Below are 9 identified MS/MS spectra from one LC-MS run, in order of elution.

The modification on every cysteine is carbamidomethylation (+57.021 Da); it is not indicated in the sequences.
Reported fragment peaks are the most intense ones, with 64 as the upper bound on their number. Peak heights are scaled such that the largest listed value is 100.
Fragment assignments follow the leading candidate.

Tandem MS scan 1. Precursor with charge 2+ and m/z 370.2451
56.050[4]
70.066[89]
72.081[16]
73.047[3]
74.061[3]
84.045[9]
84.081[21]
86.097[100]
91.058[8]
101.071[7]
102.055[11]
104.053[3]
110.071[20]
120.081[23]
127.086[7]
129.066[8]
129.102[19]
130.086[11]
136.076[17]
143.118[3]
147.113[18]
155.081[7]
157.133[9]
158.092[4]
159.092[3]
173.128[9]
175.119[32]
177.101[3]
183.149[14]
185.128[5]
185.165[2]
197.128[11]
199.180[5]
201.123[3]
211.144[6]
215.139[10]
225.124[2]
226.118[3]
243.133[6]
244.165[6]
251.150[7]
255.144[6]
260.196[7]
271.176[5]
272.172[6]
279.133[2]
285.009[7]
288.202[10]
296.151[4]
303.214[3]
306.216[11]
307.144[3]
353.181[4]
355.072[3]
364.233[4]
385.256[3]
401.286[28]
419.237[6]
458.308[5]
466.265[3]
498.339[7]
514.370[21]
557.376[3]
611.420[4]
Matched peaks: 70.066 = imm(P), 86.097 = imm(L/I), 101.071 = a2, 127.086 = int. GP-CO, 129.066 = b2, 155.081 = int. GP, 158.092 = y1-NH3, 175.119 = y1, 183.149 = int. PL-CO, 211.144 = int. PL, 226.118 = b3, 271.176 = y2-NH3, 288.202 = y2, 306.216 = y5 2+, 401.286 = y3, 514.370 = y4, 611.420 = y5
Top candidate: AGPLLLR
How sure: 95%
Lower-ranked matches: none
Intensity explained: 50%
Cleavages seen: 5 of 6

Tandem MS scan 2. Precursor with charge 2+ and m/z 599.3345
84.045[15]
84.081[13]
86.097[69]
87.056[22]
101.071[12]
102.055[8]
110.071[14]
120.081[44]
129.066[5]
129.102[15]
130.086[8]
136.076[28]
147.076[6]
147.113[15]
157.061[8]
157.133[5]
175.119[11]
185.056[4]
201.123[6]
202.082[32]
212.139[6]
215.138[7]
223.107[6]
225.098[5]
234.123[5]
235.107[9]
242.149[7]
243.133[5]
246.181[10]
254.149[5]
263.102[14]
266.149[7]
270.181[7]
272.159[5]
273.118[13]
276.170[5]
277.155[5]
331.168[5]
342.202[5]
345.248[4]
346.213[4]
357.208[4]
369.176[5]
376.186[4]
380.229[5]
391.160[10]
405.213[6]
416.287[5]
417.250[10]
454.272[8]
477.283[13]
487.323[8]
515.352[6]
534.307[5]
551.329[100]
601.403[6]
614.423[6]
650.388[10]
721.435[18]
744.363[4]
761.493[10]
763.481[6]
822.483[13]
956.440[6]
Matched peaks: 84.081 = imm(K-NH3), 87.056 = imm(N), 120.081 = imm(F), 129.102 = y1-H2O, 130.086 = y1-NH3, 136.076 = imm(Y), 147.113 = y1, 185.056 = b2-NH3, 202.082 = b2, 246.181 = y2, 270.181 = int. VVA, 273.118 = b3, 345.248 = y3, 346.213 = int. FVV, 416.287 = y4, 417.250 = int. FVVA, 454.272 = y8-NH3 2+, 515.352 = y5, 614.423 = y6, 761.493 = y7
Top candidate: SNAYFVVAVVK at M+1
How sure: 90%
Lower-ranked matches: none
Intensity explained: 35%
Cleavages seen: 9 of 10

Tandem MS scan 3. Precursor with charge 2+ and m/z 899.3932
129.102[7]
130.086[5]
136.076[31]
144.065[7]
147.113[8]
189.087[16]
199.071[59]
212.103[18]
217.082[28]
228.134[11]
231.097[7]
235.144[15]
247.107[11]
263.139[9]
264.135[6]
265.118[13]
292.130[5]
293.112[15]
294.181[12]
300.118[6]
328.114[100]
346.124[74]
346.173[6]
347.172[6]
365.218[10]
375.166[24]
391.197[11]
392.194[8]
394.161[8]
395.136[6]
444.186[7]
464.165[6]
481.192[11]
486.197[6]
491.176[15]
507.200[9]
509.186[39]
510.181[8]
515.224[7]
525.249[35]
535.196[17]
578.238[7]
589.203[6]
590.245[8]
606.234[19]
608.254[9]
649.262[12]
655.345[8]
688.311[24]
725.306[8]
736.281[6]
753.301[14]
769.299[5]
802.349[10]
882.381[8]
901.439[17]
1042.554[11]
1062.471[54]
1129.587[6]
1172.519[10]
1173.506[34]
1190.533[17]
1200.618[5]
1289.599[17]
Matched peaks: 129.102 = y1-H2O, 130.086 = y1-NH3, 136.076 = imm(Y), 147.113 = y1, 189.087 = a2, 199.071 = b2-H2O, 212.103 = int. PN, 217.082 = b2, 228.134 = int. VQ, 231.097 = int. TE, 235.144 = int. YV-CO, 263.139 = int. YV, 264.135 = int. QY-CO, 265.118 = int. EY-CO, 292.130 = int. QY, 293.112 = int. EY, 294.181 = y2, 328.114 = b3-H2O, 346.124 = b3, 365.218 = y3, 375.166 = int. YPN, 391.197 = int. YVQ, 394.161 = int. TEY, 395.136 = int. YCA, 481.192 = a4, 491.176 = b4-H2O, 509.186 = b4, 525.249 = y4, 535.196 = int. PNYC, 590.245 = b5-H2O, 606.234 = int. PNYCA, 608.254 = b5, 688.311 = y5, 753.301 = int. PNYCAF, 802.349 = y6, 882.381 = y7-NH3, 1062.471 = y8, 1173.506 = y9-NH3, 1190.533 = y9, 1289.599 = y10
Top candidate: DTEYVQYPNYCAFK
How sure: 99%
Lower-ranked matches: none
Intensity explained: 82%
Cleavages seen: 11 of 13

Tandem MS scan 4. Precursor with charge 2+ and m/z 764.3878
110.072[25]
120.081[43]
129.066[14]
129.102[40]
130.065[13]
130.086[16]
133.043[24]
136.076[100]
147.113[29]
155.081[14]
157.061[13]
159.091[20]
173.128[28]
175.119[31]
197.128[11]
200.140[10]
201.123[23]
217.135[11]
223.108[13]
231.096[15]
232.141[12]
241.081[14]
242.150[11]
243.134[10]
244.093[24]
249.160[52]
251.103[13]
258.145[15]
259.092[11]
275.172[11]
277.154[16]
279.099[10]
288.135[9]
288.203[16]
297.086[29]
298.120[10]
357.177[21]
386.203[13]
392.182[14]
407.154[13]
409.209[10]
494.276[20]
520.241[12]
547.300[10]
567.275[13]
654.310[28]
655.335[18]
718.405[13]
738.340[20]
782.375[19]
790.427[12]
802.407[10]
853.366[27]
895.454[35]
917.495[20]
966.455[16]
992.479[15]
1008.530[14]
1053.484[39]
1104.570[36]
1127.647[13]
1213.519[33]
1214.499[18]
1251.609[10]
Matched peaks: 129.102 = y1-H2O, 130.086 = y1-NH3, 136.076 = imm(Y), 147.113 = y1, 249.160 = a2, 258.145 = y2-NH3, 275.172 = y2, 277.154 = b2, 357.177 = int. DQL, 386.203 = y3-H2O, 392.182 = b3, 407.154 = int. YDQ, 520.241 = b4, 567.275 = y4, 654.310 = y5, 782.375 = y6, 895.454 = y7, 1008.530 = y8
Top candidate: LYDQLLQSYQ[+0.9840]QK
How sure: 95%
Lower-ranked matches: none
Intensity explained: 36%
Cleavages seen: 9 of 11

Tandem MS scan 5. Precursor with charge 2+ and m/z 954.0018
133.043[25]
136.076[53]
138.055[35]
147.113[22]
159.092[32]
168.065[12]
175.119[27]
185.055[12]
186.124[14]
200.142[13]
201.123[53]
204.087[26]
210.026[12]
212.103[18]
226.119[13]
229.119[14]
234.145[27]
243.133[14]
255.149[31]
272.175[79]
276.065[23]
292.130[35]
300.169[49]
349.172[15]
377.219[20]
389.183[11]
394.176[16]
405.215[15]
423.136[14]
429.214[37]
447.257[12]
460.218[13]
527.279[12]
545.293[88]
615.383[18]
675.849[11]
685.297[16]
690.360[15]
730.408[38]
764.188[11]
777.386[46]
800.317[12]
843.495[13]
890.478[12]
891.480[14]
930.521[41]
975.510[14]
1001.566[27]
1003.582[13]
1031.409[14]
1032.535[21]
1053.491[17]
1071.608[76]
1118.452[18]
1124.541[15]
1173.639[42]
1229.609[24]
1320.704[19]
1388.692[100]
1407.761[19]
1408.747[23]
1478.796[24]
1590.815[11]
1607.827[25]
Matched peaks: 147.113 = y1, 159.092 = imm(W), 234.145 = y2, 272.175 = a2, 300.169 = b2, 349.172 = y3, 429.214 = b3, 527.279 = y5-H2O, 545.293 = y5, 730.408 = y7, 843.495 = y8, 930.521 = y9, 1001.566 = y10, 1173.639 = y12, 1320.704 = y13, 1407.761 = y14, 1478.796 = y15, 1590.815 = y16-NH3, 1607.827 = y16
Top candidate: WLEASFTAASLGKPVDSK
How sure: 99%
Lower-ranked matches: none
Intensity explained: 38%
Cleavages seen: 13 of 17

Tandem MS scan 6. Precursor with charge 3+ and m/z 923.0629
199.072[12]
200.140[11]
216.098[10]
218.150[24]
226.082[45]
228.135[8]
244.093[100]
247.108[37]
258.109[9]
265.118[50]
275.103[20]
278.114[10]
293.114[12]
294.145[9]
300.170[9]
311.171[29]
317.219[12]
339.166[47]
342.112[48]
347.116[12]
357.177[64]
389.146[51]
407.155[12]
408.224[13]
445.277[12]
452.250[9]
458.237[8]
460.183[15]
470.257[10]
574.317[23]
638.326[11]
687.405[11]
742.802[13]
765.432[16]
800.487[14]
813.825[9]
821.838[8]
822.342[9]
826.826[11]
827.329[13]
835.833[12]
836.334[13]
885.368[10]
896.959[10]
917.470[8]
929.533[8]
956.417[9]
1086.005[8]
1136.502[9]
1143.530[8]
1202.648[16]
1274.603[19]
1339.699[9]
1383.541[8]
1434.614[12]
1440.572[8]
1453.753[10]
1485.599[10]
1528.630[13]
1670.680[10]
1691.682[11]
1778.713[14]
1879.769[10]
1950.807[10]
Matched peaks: 216.098 = a2, 226.082 = b2-H2O, 244.093 = b2, 339.166 = b3-H2O, 342.112 = y2, 357.177 = b3, 452.250 = b4-H2O, 470.257 = b4, 638.326 = b5-H2O, 1136.502 = y8, 1528.630 = y11, 1691.682 = y12, 1778.713 = y13, 1879.769 = y14, 1950.807 = y15
Top candidate: ENLLWCATSYNYDRDHTWVYC at M+1
How sure: 99%
Lower-ranked matches: none
Intensity explained: 37%
Cleavages seen: 10 of 20

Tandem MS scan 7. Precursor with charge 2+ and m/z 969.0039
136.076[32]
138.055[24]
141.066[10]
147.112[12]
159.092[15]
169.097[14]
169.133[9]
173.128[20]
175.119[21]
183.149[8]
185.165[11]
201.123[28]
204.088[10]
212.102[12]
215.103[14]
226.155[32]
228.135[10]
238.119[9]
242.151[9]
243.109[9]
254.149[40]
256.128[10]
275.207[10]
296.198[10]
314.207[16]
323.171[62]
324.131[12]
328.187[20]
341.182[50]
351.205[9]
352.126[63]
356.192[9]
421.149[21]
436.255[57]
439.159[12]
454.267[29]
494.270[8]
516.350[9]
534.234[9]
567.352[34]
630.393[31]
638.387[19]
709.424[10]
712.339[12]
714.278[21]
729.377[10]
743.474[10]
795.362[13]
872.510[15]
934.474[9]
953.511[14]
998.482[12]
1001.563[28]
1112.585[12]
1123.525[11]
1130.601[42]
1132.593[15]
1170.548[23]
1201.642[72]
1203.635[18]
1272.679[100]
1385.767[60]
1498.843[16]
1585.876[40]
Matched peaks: 141.066 = b2-H3PO4, 147.112 = y1, 173.128 = int. IS-CO, 201.123 = int. IS, 228.135 = int. IN, 242.151 = int. QL, 243.109 = int. NQ, 254.149 = b3-H3PO4, 275.207 = y2, 296.198 = int. ISL-H2O, 314.207 = int. ISL, 324.131 = a3, 341.182 = b4-H3PO4, 352.126 = b3, 356.192 = int. INQ, 421.149 = b4-H2O, 439.159 = b4, 454.267 = b5-H3PO4, 516.350 = y4, 534.234 = b5-H2O, 567.352 = b6-H3PO4, 630.393 = y5, 638.387 = b7-H3PO4, 709.424 = b8-H3PO4, 743.474 = y6, 872.510 = y7, 1001.563 = y8, 1112.585 = y9-H2O, 1130.601 = y9, 1201.642 = y10, 1272.679 = y11, 1385.767 = y12, 1498.843 = y13, 1585.876 = y14
Top candidate: S[+79.9663]AISLLAAEEEINQLKK
How sure: 99%
Lower-ranked matches: none
Intensity explained: 62%
Cleavages seen: 13 of 16

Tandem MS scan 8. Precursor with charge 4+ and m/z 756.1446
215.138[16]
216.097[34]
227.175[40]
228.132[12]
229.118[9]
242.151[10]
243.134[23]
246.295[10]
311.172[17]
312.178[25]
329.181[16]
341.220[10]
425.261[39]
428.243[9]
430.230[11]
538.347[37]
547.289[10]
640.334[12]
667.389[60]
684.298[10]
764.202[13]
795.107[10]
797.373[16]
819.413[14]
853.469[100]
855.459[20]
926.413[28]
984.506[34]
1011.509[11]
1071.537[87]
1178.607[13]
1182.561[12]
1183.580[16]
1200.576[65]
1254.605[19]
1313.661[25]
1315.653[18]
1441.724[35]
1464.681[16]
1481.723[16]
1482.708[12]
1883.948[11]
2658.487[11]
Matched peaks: 215.138 = int. TL, 216.097 = int. NT, 227.175 = b2, 228.132 = int. IN, 229.118 = int. EV, 242.151 = int. GAL, 243.134 = int. LE, 311.172 = int. INT-H2O, 312.178 = y2, 329.181 = int. INT, 341.220 = b3, 425.261 = y3, 430.230 = int. NTLT, 538.347 = y4, 667.389 = y5, 853.469 = y6, 984.506 = y7, 1071.537 = y8, 1182.561 = y9-H2O, 1200.576 = y9, 1313.661 = y10, 1441.724 = y12, 1883.948 = y16
Top candidate: IINTLTSQEHTLEVGALESMWEILHR at M+1
How sure: 95%
Lower-ranked matches: none
Intensity explained: 72%
Cleavages seen: 13 of 25

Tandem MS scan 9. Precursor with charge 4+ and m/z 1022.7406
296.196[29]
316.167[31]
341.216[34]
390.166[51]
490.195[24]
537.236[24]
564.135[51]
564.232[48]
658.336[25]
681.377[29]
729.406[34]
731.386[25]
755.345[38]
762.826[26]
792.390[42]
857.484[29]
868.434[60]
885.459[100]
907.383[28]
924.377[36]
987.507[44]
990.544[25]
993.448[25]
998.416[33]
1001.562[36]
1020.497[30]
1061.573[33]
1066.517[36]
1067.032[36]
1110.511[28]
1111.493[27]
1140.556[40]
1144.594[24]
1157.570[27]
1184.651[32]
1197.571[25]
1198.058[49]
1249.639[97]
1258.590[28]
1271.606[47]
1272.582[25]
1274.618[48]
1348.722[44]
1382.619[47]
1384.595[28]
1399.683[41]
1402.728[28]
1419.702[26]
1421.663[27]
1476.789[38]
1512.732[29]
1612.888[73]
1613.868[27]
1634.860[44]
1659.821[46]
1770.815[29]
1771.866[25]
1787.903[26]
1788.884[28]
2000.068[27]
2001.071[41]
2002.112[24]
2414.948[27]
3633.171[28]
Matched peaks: 390.166 = int. PYE, 537.236 = int. PYEF, 658.336 = b6, 755.345 = b7-NH3, 792.390 = y6, 868.434 = b8-NH3, 885.459 = b8, 987.507 = y16 2+, 1020.497 = y8, 1066.517 = y18 2+, 1140.556 = y9-NH3, 1157.570 = y9, 1197.571 = y20 2+, 1271.606 = y10, 1274.618 = b11, 1382.619 = y11-NH3, 1399.683 = y11, 1421.663 = b12, 1512.732 = y12, 1659.821 = y13, 1770.815 = y14-NH3, 1787.903 = y14
Top candidate: FGPLGWNIPYEFNSADFSASVQFIQNHLDECDIKK at M+1
How sure: 90%
Lower-ranked matches: none
Intensity explained: 38%
Cleavages seen: 15 of 34

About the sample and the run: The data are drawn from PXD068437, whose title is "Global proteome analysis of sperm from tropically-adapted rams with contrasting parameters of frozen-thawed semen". The sample was sourced from Ovis aries. Protease for the digest: trypsin. Source instrument: Q Exactive Plus.